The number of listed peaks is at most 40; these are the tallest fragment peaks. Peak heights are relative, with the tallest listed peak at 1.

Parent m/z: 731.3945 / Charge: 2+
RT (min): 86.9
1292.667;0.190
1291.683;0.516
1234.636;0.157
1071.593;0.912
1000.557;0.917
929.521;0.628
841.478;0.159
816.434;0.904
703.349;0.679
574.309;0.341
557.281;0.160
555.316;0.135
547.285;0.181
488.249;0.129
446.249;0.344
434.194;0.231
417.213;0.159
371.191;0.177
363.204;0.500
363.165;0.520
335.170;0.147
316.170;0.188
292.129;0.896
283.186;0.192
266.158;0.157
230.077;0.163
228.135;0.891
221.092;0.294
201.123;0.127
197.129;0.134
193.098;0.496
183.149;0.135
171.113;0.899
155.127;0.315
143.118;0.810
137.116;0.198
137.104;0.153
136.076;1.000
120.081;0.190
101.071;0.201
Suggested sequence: VAGYAALLEQYQK[Label:13C(6)15N(2)]
Reliability: 99%
Chemical formula: C61[13C]6H104N14[15N]2O20
Monoisotopic mass: 1460.7755 Da
Explained intensity: 80%
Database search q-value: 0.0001
From protein: Alpha-soluble NSF attachment protein (NAPA, P54920)
Taxon: Homo sapiens
Observed mass: 1460.774 Da
Stretches of unproven order: V1-A2
Peaks accounted for: {"imm(Y)": 136.076, "y8": 1000.557, "y9": 1071.593, "y6": 816.434, "b2": 171.113, "int. QY": 292.129, "b3": 228.135, "a2": 143.118, "y5": 703.349, "y7": 929.521, "int. AGYA": 363.165, "y11": 1291.683, "int. GY-CO": 193.098, "y3": 446.249, "y4": 574.309, "y1": 155.127, "int. GY": 221.092, "imm(Q)": 101.071, "y1-H2O": 137.116, "y2": 283.186, "int. LEQ": 371.191, "y4-NH3": 557.281, "y2-NH3": 266.158}

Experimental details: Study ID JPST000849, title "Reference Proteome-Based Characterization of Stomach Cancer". Sampled organism(s): Homo sapiens. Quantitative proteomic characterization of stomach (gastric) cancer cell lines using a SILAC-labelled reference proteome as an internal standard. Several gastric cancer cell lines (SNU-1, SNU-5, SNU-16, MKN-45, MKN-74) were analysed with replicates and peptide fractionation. Conditions of this sample: strain: SNU-1; material: cells; health: stomach cancer; fraction: fraction 7. The protease used was trypsin. Instrument: Q Exactive; fragmentation: HCD.